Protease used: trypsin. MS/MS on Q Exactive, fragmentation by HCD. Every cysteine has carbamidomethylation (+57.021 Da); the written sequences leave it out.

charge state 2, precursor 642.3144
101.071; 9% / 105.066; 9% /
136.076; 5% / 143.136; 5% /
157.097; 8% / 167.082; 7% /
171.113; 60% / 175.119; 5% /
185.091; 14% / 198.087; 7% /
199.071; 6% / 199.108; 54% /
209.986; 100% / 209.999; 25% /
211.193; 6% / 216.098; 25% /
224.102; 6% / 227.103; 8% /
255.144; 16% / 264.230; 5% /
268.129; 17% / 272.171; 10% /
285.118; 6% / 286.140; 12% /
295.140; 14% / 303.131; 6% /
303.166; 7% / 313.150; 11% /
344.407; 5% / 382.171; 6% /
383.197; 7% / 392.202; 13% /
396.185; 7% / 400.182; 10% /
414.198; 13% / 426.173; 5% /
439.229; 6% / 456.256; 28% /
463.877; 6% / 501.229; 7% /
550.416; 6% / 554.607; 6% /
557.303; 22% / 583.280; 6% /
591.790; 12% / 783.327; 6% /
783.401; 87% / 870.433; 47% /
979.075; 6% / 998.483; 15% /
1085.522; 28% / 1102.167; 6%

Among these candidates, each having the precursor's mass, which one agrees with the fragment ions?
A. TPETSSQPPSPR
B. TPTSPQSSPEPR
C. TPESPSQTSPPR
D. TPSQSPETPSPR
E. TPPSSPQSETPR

Candidate D. The b and y ion matches total 6 for A, 5 for B, 7 for C, 14 for D and 6 for E.

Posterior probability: 99%
What each peak is:
| m/z | ion |
|---|---|
| 101.071 | imm. Q |
| 157.097 | int(PS-CO) |
| 167.082 | int(PS-H2O) |
| 171.113 | a2+ |
| 175.119 | y1+ |
| 185.091 | int(PS) |
| 198.087 | int(SQ-H2O) |
| 199.108 | b2+ |
| 216.098 | int(SQ) |
| 227.103 | int(PE) |
| 255.144 | y2-NH3+ |
| 268.129 | b3-H2O+ |
| 272.171 | y2+ |
| 285.118 | int(SQS-H2O) |
| 286.140 | b3+ |
| 295.140 | int(PSQ-H2O) |
| 303.131 | int(SQS) |
| 313.150 | int(PSQ) |
| 383.197 | y7-H2O++ |
| 392.202 | y7++ |
| 396.185 | b4-H2O+ |
| 400.182 | int(PSQS) |
| 414.198 | b4+ |
| 439.229 | y4-NH3+ |
| 456.256 | y4+ |
| 501.229 | b5+ |
| 557.303 | y5+ |
| 583.280 | y11-NH3++ |
| 591.790 | y11++ |
| 783.401 | y7+ |
| 870.433 | y8+ |
| 998.483 | y9+ |
| 1085.522 | y10+ |